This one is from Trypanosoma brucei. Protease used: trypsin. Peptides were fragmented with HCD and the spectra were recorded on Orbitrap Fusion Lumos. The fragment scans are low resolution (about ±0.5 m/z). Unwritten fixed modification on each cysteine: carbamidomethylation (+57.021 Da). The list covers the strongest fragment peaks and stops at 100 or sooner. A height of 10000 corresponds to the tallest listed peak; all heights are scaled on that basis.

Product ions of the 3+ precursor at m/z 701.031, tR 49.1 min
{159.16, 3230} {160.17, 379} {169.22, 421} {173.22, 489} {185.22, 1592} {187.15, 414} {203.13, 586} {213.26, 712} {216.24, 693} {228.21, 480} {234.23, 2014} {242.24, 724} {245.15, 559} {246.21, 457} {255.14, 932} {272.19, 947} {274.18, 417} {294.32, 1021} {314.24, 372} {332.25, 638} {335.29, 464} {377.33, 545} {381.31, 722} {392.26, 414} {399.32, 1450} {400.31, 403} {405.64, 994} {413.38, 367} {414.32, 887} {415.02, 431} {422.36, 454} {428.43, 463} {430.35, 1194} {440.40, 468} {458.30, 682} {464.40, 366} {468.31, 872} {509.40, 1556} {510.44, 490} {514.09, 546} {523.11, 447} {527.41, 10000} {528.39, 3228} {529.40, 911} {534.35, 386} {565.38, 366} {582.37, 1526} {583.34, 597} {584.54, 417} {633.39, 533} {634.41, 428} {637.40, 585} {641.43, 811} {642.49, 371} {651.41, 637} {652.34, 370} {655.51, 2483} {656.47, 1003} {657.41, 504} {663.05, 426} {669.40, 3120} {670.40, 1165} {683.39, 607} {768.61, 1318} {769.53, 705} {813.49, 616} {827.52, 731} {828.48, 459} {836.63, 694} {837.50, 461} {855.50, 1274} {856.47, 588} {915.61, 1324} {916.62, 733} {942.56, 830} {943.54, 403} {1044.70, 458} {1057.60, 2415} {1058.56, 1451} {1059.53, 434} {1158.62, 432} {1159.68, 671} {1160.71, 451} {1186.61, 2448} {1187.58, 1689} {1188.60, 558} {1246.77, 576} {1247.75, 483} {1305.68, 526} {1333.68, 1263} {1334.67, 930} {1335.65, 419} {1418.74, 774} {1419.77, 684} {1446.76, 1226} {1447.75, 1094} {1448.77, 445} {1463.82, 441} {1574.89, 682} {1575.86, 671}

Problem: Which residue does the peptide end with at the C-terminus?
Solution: Lysine (K)

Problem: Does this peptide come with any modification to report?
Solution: None.

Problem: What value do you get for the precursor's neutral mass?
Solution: A neutral mass of 2100.071 Da follows from (m/z − 1.00728) × 3.

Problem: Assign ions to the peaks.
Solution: 159.16 imm(W) | 185.22 b3++ | 234.23 y2 | 255.14 b2-NH3 | 272.19 b2 | 335.29 b6++ | 428.43 b7++ | 430.35 y4 | 468.31 b4 | 509.40 y5-H2O | 523.11 y9++ | 527.41 y5 | 528.39 y5 isotope | 565.38 b5-NH3 | 582.37 b5 | 583.34 b5 isotope | 641.43 a6 | 651.41 b6-H2O | 655.51 y6 | 656.47 y6 isotope | 669.40 b6 | 670.40 b6 isotope | 768.61 y7 | 769.53 y7 isotope | 836.63 b14++ | 855.50 b7 | 856.47 b7 isotope | 915.61 y8 | 916.62 y8 isotope | 942.56 b8 | 943.54 b8 isotope | 1044.70 y9 | 1057.60 b9 | 1058.56 b9 isotope | 1159.68 y10 | 1160.71 y10 isotope | 1186.61 b10 | 1187.58 b10 isotope | 1246.77 y11 | 1247.75 y11 isotope | 1333.68 b11 | 1334.67 b11 isotope | 1446.76 b12 | 1447.75 b12 isotope | 1574.89 b13 | 1575.86 b13 isotope

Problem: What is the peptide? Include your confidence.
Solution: {"DRPVNSWSDEFLKPPVSK": "99%"}

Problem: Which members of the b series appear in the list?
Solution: b2, b3, b4, b5, b6, b7, b8, b9, b10, b11, b12, b13 and b14.